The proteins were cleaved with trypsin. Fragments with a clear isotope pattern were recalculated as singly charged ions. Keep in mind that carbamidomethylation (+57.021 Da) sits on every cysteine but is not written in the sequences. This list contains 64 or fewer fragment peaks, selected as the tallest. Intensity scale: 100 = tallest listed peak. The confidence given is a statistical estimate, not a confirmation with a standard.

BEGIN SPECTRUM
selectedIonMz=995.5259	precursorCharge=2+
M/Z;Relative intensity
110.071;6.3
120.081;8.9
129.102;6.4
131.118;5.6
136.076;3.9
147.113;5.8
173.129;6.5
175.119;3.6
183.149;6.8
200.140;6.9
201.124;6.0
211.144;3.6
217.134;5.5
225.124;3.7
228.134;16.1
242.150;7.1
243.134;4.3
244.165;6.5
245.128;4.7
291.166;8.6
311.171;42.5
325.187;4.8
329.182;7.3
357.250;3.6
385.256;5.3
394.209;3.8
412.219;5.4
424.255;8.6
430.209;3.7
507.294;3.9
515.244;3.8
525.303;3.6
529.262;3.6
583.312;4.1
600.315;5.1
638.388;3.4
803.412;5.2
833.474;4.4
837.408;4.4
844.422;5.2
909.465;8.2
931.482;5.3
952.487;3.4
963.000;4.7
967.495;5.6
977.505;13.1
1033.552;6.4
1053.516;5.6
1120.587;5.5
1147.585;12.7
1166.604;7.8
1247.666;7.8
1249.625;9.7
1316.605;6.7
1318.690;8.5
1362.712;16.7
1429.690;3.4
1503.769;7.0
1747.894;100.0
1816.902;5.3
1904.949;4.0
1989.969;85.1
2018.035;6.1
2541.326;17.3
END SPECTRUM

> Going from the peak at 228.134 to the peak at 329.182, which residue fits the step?
Spacing 101.048 -> threonine (T), residue mass 101.048.

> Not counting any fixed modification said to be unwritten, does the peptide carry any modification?
Nope.

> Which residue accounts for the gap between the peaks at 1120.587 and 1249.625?
Observed 129.038, residue mass 129.043, matched to glutamate (E).

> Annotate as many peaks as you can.
147.11: y1 +K
291.17: y3 +GS
833.47: y8
1033.55: y10 +AE
1120.59: y11 +S
1249.63: y12 +E
1362.71: y13 +L
228.13: b3 +VGA
329.18: b4 +T
515.24: b6 +DA
1816.90: y18-NH3
311.17: b4-H2O
129.10: a2
200.14: a3

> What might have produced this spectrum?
{"VGATDAILESAETSLQLGSK": "fairly high, 90%"}